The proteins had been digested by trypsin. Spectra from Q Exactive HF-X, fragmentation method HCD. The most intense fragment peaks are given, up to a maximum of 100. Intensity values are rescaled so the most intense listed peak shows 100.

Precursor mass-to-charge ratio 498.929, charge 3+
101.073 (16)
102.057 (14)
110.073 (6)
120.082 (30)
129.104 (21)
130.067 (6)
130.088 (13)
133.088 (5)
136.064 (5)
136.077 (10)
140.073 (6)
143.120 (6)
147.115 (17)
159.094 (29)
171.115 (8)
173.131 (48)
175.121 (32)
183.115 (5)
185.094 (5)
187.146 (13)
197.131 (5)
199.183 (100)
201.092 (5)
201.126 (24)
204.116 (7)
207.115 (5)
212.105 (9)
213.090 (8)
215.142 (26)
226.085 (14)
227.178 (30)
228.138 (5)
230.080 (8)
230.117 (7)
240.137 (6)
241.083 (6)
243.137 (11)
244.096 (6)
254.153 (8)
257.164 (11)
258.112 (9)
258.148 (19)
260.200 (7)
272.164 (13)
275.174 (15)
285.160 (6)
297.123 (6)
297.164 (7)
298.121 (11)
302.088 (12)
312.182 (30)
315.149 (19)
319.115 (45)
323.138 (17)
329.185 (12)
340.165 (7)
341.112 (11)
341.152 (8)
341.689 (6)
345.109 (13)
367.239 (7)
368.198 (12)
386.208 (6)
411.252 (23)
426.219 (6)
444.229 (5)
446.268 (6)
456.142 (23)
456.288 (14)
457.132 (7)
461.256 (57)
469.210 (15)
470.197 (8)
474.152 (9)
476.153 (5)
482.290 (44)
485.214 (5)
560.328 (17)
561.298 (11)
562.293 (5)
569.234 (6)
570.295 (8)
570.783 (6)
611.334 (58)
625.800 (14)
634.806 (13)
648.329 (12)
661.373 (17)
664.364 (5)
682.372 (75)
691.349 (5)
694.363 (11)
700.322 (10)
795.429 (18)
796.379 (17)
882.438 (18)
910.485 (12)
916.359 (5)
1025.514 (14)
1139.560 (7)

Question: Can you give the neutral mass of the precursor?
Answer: In daltons, 1493.765, from (m/z − 1.00728) × 3.

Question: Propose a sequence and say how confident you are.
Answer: LLENDDLAEAVHR
Confidence: 99%
Other possibilities: none

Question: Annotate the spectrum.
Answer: [(102.057, "imm(E)"), (110.073, "imm(H)"), (175.121, "y1"), (199.183, "a2"), (227.178, "b2"), (297.164, "y5-18(2+)"), (312.182, "y2"), (341.689, "y6(2+)"), (345.109, "int NDD"), (411.252, "y3"), (474.152, "int ENDD"), (482.290, "y4"), (611.334, "y5"), (625.800, "y11-18(2+)"), (634.806, "y11(2+)"), (664.364, "y6-18"), (682.372, "y6"), (691.349, "y12(2+)"), (700.322, "b6"), (796.379, "b7-17"), (910.485, "y8"), (1025.514, "y9"), (1139.560, "y10")]

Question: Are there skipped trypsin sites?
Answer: The peptide contains none.

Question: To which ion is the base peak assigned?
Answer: m/z 199.183, ion a2, the first 2 residues (LL), charge 1+, minus CO.

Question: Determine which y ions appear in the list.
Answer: y1, y2, y3, y4, y5, y6, y8, y9, y10, y11 and y12.